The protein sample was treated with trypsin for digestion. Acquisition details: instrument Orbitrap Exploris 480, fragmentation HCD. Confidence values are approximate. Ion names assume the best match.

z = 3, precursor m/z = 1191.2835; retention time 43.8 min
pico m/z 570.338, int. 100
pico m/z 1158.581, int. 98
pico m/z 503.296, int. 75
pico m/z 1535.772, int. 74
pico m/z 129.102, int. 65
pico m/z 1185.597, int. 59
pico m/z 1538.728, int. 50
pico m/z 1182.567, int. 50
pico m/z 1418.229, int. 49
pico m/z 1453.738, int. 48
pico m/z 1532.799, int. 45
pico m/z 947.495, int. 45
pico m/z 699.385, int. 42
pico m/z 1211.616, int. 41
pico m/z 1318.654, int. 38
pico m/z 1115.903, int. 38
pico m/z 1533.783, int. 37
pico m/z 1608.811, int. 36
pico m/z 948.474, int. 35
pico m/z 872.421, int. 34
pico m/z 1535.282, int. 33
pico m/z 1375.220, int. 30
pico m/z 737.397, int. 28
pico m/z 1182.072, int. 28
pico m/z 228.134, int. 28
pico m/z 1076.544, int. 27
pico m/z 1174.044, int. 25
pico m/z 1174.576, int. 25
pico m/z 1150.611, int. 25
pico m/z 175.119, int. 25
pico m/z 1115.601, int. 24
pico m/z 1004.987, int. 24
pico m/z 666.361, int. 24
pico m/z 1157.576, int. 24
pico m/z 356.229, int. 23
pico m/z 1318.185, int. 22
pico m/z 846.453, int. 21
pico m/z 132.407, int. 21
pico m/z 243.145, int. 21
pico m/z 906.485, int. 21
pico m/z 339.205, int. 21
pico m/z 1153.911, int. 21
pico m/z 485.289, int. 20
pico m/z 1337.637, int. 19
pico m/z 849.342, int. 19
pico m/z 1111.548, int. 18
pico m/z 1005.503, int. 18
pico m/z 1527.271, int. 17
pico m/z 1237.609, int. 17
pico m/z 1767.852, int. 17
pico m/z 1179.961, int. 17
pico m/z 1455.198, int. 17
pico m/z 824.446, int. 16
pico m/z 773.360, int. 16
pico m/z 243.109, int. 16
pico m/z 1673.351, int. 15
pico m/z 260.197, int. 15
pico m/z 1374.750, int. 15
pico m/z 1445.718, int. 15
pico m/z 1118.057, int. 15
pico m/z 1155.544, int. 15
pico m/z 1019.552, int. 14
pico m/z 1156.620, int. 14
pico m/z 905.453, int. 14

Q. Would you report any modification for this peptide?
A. The answer is no.

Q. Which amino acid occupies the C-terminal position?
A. R (arginine).

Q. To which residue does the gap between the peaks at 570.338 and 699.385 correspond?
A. Difference 129.047, in line with glutamate (E) (residue mass 129.043).

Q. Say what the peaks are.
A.
- y1 +R, 175.119
- y5, 570.338
- y6 +E, 699.385
- y7 +F, 846.453
- y8 +T, 947.495
- y9 +E, 1076.544
- y11 +FN, 1337.637
- y13 +SN, 1538.728
- y17++, 1004.987
- y21++, 1211.616
- y23++ +NV, 1318.185
- y25++ +SL, 1418.229
- y26++ +A, 1453.738
- y27++ +Y, 1535.282
- y28++ +F, 1608.811
- b2 +IN, 228.134
- b3 +K, 356.229
- b4 +F, 503.296
- b5 +Y, 666.361
- b6 +A, 737.397
- b7 +S, 824.446
- b10 +LNV, 1150.611
- b3-NH3, 339.205
- b4-H2O, 485.289
- b4-H2O++, 243.145
- parent-NH3+++, 1185.597
- y27++ iso1, 1535.772

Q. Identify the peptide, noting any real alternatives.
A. INKFYASLNVSNLVNKDISNFNETFEPNALR (confidence 99%)

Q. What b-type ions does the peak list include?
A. b2, b3, b4, b5, b6, b7 and b10.

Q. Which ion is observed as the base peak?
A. m/z 570.338, ion y5, the last 5 residues (PNALR), charge 1+.

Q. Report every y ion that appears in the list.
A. y1, y5, y6, y7, y8, y9, y11, y13, y17, y21, y23, y25, y26, y27 and y28.